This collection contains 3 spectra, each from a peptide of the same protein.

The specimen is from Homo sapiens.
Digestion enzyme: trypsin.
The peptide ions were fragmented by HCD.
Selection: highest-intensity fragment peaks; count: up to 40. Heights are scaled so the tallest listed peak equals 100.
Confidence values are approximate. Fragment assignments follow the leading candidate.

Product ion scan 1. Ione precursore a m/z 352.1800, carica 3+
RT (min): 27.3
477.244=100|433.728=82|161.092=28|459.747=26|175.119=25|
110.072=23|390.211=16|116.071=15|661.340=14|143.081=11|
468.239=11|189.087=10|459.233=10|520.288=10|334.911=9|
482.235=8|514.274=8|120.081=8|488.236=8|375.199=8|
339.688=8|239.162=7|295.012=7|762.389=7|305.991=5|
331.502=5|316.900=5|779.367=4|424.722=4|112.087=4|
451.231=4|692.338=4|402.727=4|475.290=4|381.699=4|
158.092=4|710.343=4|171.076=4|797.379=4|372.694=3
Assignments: y1+ 175.119, y3+ 375.199, y5++ 339.688, y6++ 390.211, y7++ 433.728, y8++ 477.244, b2+ 189.087, y1-NH3+ 158.092, y4-NH3+ 514.274, y5-NH3+ 661.340, y6-NH3+ 762.389, y6-NH3++ 381.699, y7-H2O++ 424.722, y8-H2O++ 468.239, b2-H2O+ 171.076, a2+ 161.092, immonium R-NH3 112.087, immonium F 120.081
Suggested sequence: TSSTFRAER
Posterior probability: 99%

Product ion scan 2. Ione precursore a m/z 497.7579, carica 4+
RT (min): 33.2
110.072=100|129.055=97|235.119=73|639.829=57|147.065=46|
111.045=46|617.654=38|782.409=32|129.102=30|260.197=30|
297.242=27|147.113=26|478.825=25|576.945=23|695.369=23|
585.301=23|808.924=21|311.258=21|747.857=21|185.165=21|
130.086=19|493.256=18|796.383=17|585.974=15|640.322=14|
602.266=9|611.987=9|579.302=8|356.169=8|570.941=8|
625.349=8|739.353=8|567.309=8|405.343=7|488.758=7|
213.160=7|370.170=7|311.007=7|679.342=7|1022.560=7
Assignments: y1+ 147.113, y2+ 260.197, y8+ 1022.560, y10++ 625.349, y13++ 808.924, y14+++ 585.301, y15+++ 617.654, b2+ 235.119, b5+ 602.266, b6++ 370.170, b14+++ 576.945, y1-H2O+ 129.102, y1-NH3+ 130.086, parent-H2O++++ 493.256, immonium H 110.072
Suggested sequence: HPHTEHVQQTFRTEIK
Posterior probability: 99%

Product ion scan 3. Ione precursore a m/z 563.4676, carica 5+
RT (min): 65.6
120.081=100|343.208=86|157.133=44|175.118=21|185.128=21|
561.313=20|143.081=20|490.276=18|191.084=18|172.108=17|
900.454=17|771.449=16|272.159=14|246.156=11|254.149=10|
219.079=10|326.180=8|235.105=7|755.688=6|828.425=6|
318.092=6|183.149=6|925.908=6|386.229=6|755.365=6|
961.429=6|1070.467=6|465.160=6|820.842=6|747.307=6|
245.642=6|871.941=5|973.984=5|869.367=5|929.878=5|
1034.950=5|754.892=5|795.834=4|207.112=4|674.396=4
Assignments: y1+ 175.118, y2+ 246.156, y3+ 343.208, y3++ 172.108, y4+ 490.276, y4++ 245.642, y5+ 561.313, y6+ 674.396, y7+ 771.449, y7++ 386.229, y13++ 754.892, y14++ 828.425, y15++ 871.941, y16++ 900.454, y17++ 973.984, b2+ 185.128, b3+ 272.159, b19++ 1070.467, y3-NH3+ 326.180, b3-H2O+ 254.149, a2+ 157.133, int SM-CO 191.084, int FS-CO 207.112, int SM 219.079, int FS 235.105, int SDD 318.092, int FSDD 465.160, immonium F 120.081
Suggested sequence: ALSMFSDDFGSFMRPHSEPLAFPAR
Posterior probability: 99%

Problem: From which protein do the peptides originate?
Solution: Heat shock protein beta-7 (HSPB7, Q9UBY9).

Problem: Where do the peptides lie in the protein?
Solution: TSSTFRAER (5-13), ALSMFSDDFGSFMRPHSEPLAFPAR (44-68), HPHTEHVQQTFRTEIK (154-169).

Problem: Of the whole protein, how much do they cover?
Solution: That is 50 of 170 residues, so 29%.